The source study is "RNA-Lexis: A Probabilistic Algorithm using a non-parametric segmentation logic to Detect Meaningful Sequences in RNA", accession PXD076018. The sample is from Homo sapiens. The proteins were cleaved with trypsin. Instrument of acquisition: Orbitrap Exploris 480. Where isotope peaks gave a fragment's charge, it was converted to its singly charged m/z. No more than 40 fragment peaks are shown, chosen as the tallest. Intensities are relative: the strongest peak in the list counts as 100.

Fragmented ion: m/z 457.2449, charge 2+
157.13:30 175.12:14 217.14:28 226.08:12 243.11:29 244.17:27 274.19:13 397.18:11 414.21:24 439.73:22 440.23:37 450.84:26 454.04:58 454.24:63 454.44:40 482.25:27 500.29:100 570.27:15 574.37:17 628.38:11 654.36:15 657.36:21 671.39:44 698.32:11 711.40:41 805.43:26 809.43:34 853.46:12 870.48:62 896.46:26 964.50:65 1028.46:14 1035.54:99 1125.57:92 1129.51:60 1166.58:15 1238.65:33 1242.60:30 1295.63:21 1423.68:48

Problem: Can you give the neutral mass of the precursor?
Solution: That works out to 912.475 Da: (m/z − 1.00728) × 2.

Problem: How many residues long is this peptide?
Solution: Residues: 7.

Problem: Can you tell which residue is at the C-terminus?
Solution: Arginine, written R.

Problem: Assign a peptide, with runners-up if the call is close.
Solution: NQK[Carbamyl]PEVR (90%)

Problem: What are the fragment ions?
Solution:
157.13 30 unassigned
175.12 14 y1+
217.14 28 unassigned
226.08 12 b2-NH3+
243.11 29 b2+
244.17 27 unassigned
274.19 13 y2+
397.18 11 b3-NH3+
414.21 24 b3+
439.73 22 unassigned
440.23 37 unassigned
450.84 26 unassigned
454.04 58 unassigned
454.24 63 unassigned
454.44 40 unassigned
482.25 27 unassigned
500.29 100 y4+
570.27 15 unassigned
574.37 17 unassigned
628.38 11 unassigned
654.36 15 y5-NH3+
657.36 21 unassigned
671.39 44 y5+
698.32 11 unassigned
711.40 41 unassigned
805.43 26 unassigned
809.43 34 unassigned
853.46 12 unassigned
870.48 62 unassigned
896.46 26 unassigned
964.50 65 unassigned
1028.46 14 unassigned
1035.54 99 unassigned
1125.57 92 unassigned
1129.51 60 unassigned
1166.58 15 unassigned
1238.65 33 unassigned
1242.60 30 unassigned
1295.63 21 unassigned
1423.68 48 unassigned

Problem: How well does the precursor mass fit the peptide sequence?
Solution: From the calculated m/z, 457.2461, an error of -2.7 ppm follows.

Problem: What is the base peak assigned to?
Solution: The ion at m/z 500.29 is y4+, corresponding to the last 4 residues (PEVR), charge 1+.

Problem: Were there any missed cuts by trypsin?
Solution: Zero.

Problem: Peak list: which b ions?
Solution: b2 and b3.